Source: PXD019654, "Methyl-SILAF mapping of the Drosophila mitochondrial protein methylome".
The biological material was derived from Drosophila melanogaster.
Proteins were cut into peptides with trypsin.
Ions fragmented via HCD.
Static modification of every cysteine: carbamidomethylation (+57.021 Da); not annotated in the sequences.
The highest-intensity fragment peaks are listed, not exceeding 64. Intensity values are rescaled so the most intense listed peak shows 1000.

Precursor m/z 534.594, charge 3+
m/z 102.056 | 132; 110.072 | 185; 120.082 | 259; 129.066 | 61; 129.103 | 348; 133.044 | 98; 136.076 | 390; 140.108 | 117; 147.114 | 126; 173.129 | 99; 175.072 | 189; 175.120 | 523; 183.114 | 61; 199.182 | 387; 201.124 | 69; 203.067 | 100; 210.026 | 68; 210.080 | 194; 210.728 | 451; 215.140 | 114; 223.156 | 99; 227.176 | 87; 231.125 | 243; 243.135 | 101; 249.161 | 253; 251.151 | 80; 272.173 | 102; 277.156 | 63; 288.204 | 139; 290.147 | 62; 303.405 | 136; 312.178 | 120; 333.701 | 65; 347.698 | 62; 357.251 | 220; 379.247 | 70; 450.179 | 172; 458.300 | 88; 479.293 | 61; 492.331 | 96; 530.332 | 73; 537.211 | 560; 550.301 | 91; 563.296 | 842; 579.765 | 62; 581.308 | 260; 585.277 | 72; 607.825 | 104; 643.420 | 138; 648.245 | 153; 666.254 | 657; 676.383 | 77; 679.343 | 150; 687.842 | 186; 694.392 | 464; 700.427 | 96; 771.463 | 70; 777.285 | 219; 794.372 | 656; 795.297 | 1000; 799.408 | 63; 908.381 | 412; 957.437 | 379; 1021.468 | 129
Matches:
  DSIKHILEESCDR [0.99]
Mods: only the fixed ones; Elemental formula: C65H108N20O25S; Calculated monoisotopic mass: 1600.7515 Da; Intensity explained: 58%; Cleavages seen: 10 of 12; Protein's organism: Drosophila melanogaster; Precursor neutral mass: 1600.760 Da; Order not fixed by the main ion series: D1-S2, I3-K4
Ion assignments:
| m/z | ion |
|---|---|
| 102.056 | imm(E) |
| 110.072 | imm(H) |
| 133.044 | imm(C(cam)) |
| 173.129 | SI-CO internal |
| 175.072 | a(2) |
| 175.120 | y(1) |
| 183.114 | SI-H2O internal |
| 199.182 | IL-CO internal |
| 201.124 | SI internal |
| 203.067 | b(2) |
| 215.140 | LE-CO internal |
| 223.156 | HI-CO internal |
| 227.176 | IL internal |
| 243.135 | LE internal |
| 251.151 | HI internal |
| 290.147 | y(2) |
| 347.698 | b(6)++ |
| 379.247 | IKH internal |
| 450.179 | y(3) |
| 492.331 | IKHI internal |
| 537.211 | y(4) |
| 563.296 | b(5)-H2O |
| 579.765 | y(9)++ |
| 581.308 | b(5) |
| 648.245 | y(5)-H2O |
| 666.254 | y(5) |
| 676.383 | b(6)-H2O |
| 694.392 | b(6) |
| 777.285 | y(6)-H2O |
| 795.297 | y(6) |
| 908.381 | y(7) |
| 1021.468 | y(8) |